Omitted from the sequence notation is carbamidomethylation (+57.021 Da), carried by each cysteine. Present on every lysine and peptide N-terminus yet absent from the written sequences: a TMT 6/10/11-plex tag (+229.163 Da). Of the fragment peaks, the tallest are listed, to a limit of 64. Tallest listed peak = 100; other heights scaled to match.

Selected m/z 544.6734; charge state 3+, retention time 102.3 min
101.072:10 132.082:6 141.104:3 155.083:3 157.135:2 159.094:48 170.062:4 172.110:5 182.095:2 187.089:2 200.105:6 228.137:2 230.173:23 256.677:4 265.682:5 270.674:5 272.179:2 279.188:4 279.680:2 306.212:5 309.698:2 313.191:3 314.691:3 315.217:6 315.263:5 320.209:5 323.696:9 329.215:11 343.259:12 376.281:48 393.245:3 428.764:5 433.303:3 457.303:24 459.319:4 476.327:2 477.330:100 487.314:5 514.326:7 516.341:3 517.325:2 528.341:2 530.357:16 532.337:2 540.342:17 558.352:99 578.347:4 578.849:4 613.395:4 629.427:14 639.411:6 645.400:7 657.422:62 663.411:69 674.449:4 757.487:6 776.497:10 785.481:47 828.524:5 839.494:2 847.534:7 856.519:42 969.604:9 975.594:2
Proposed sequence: INTVQALWTK (prob. 0.99)
Modified residues: only the fixed ones
Formula: C70[13C]8H128N16[15N]2O19
Calculated monoisotopic mass: 1630.9812 Da
Mass error: +10.5 ppm
Protein match: Chaperone protein HtpG (htpG, Q24VT7)
Residues: 215-224
Protein's organism: Desulfitobacterium hafniense
Observed mass: 1630.998 Da
Assigned peaks:
101.072 10 immonium Q
132.082 6 ?
141.104 3 ?
155.083 3 ?
157.135 2 ?
159.094 48 immonium W
170.062 4 ?
172.110 5 internal QA-CO
182.095 2 ?
187.089 2 ?
200.105 6 internal QA
228.137 2 internal VQ
230.173 23 cleaved tag
256.677 4 ?
265.682 5 ?
270.674 5 ?
272.179 2 ?
279.188 4 ?
279.680 2 ?
306.212 5 ?
309.698 2 ?
313.191 3 internal QAL
314.691 3 ?
315.217 6 ?
315.263 5 a1
320.209 5 ?
323.696 9 y3-NH3(2+)
329.215 11 ?
343.259 12 b1
376.281 48 y1
393.245 3 ?
428.764 5 ?
433.303 3 ?
457.303 24 b2
459.319 4 y2-H2O
476.327 2 ?
477.330 100 y2
487.314 5 ?
514.326 7 ?
516.341 3 ?
517.325 2 ?
528.341 2 ?
530.357 16 a3
532.337 2 ?
540.342 17 b3-H2O
558.352 99 b3
578.347 4 ?
578.849 4 ?
613.395 4 ?
629.427 14 a4
639.411 6 b4-H2O
645.400 7 y3-H2O
657.422 62 b4
663.411 69 y3
674.449 4 ?
757.487 6 a5
776.497 10 y4
785.481 47 b5
828.524 5 a6
839.494 2 b6-NH3
847.534 7 y5
856.519 42 b6
969.604 9 b7
975.594 2 y6

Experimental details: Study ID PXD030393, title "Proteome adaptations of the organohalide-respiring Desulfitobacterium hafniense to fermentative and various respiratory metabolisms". The biological source of the sample is Desulfitobacterium hafniense DCB-2. Digestion protease: trypsin. The fragmentation method was HCD, and the measurements were made on Orbitrap Fusion Lumos.